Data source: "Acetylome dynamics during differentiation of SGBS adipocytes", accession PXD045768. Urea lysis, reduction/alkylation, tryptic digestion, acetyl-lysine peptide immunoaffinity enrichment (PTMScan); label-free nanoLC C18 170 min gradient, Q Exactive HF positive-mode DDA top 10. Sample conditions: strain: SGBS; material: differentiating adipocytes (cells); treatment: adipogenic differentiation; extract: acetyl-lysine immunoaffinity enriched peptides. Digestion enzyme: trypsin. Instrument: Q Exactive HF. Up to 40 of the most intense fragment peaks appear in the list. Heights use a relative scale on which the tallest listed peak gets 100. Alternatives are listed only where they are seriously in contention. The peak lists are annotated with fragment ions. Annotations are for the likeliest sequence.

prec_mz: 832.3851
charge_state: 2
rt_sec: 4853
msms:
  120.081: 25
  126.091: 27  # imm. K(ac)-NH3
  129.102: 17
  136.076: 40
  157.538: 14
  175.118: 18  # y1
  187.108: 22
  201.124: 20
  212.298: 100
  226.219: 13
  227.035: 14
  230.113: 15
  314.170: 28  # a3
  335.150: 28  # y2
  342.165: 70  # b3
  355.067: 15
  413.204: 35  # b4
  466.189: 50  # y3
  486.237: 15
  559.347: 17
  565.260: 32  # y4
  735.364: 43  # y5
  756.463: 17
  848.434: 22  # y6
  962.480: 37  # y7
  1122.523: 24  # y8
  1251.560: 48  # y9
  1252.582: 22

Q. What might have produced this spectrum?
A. {"(+42.01)-ADLAEC(+57.02)NIK(+42.01)VMC(+57.02)R": "high, 99%"}

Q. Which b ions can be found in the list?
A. b3 and b4.